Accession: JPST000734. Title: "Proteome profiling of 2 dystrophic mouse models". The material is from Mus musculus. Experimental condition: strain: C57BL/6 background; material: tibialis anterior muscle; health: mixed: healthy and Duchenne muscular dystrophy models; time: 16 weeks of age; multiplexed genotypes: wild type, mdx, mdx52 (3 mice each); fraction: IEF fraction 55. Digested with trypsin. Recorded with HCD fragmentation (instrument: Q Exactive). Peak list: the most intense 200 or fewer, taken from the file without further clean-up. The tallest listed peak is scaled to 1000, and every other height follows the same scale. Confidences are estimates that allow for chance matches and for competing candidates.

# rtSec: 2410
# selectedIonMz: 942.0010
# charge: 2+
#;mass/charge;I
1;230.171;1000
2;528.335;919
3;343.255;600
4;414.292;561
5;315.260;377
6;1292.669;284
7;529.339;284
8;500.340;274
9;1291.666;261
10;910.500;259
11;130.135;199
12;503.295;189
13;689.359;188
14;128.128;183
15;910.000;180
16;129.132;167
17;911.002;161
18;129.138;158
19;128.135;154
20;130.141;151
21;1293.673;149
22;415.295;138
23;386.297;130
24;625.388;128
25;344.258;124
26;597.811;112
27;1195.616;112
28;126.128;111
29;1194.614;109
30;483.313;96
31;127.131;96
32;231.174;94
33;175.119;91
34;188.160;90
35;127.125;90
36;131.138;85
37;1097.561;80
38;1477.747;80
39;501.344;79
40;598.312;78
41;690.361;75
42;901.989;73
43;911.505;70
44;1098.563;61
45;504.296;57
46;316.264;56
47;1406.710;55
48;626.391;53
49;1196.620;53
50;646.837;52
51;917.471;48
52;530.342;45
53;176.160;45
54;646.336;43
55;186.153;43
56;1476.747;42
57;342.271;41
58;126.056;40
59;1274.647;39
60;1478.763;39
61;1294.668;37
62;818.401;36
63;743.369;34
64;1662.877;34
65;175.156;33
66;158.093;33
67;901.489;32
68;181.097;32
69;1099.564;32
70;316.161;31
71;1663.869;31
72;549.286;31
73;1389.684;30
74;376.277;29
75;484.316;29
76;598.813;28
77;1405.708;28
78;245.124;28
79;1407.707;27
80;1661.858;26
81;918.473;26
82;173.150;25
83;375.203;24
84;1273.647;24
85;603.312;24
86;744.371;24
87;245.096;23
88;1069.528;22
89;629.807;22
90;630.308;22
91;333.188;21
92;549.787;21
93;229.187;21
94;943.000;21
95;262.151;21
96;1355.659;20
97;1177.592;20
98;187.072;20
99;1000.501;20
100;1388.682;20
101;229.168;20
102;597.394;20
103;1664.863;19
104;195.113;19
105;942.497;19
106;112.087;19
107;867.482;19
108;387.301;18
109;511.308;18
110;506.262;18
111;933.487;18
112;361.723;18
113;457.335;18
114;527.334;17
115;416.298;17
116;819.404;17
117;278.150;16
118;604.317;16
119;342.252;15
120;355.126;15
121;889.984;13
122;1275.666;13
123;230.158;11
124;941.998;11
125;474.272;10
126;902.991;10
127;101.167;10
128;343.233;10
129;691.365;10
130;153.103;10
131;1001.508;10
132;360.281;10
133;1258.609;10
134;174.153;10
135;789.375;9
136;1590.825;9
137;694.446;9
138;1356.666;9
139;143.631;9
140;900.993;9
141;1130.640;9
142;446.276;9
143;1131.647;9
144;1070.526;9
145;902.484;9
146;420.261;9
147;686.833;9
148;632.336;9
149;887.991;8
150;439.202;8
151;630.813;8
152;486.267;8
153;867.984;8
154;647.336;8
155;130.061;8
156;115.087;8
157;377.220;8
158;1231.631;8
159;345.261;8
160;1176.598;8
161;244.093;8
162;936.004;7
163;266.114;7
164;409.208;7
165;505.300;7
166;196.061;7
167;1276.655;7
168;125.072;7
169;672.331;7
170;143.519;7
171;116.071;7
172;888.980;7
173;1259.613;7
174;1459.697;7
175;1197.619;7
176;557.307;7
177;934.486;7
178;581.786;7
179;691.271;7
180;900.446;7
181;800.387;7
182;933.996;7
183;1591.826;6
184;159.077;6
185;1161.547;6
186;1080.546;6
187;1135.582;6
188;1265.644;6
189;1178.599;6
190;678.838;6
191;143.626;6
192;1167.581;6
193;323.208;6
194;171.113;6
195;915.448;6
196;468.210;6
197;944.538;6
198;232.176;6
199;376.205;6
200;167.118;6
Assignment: (tmt)-LANPPPM(ox)VEGEGLASR - confident, 99%
Modifications: a TMT 6/10/11-plex tag on the N-terminus and oxidation on M7
Calculated monoisotopic mass: 1881.9821 Da
Mass error: +2.8 ppm
Intensity explained: 83%
From protein: Ankyrin-3 (Ank3, G5E8K5)
Residues: 1031-1046
Taxon: Mus musculus
Annotated peaks: {"175.12": "y1", "262.15": "y2", "333.19": "y3", "446.28": "y4", "503.30": "y5", "632.34": "y6", "689.36": "y7", "818.40": "y8", "917.47": "y9", "1258.61": "y12", "629.81": "y12^2", "1355.66": "y13", "343.26": "b1", "414.29": "b2", "528.34": "b3", "625.39": "b4", "158.09": "y1-17", "245.12": "y2-17", "316.16": "y3-17", "486.27": "y5-17", "672.33": "y7-17", "800.39": "y8-18", "900.45": "y9-17", "1000.50": "y10-64", "1097.56": "y11-64", "1194.61": "y12-64", "597.81": "y12-64^2", "1291.67": "y13-64", "1405.71": "y14-64", "1476.75": "y15-64", "511.31": "b3-17", "1130.64": "b9-64", "315.26": "a1", "386.30": "a2", "500.34": "a3", "597.39": "a4", "910.00": "prec-64^2", "933.49": "prec-17^2", "942.00": "prec^2", "159.08": "int AS", "167.12": "int PP-28", "171.11": "int GL", "187.07": "int EG", "195.11": "int PP", "244.09": "int GEG", "245.10": "int PM(ox)", "439.20": "int PPPM(ox)", "112.09": "immonium R-17", "230.17": "intact tag", "126.13": "reporter", "127.13": "reporter", "127.13": "reporter", "128.13": "reporter", "128.14": "reporter", "129.13": "reporter", "129.14": "reporter", "130.14": "reporter", "130.14": "reporter", "131.14": "reporter", "231.17": "intact tag+i", "232.18": "intact tag+2i", "316.26": "a1+i", "344.26": "b1+i", "345.26": "b1+2i", "387.30": "a2+i", "415.30": "b2+i", "416.30": "b2+2i", "501.34": "a3+i", "504.30": "y5+i", "505.30": "y5+2i", "529.34": "b3+i", "530.34": "b3+2i", "598.31": "y12-64^2+i", "598.81": "y12-64^2+2i", "626.39": "b4+i", "630.31": "y12^2+i", "630.81": "y12^2+2i", "690.36": "y7+i", "691.37": "y7+2i", "819.40": "y8+i", "910.50": "prec-64^2+i", "911.00": "prec-64^2+2i", "911.51": "prec-64^2+3i", "918.47": "y9+i", "934.00": "prec-17^2+i", "942.50": "prec^2+i", "943.00": "prec^2+2i", "1001.51": "y10-64+i", "1098.56": "y11-64+i", "1099.56": "y11-64+2i", "1131.65": "b9-64+i", "1195.62": "y12-64+i", "1196.62": "y12-64+2i", "1197.62": "y12-64+3i", "1259.61": "y12+i", "1292.67": "y13-64+i", "1293.67": "y13-64+2i", "1294.67": "y13-64+3i", "1356.67": "y13+i"}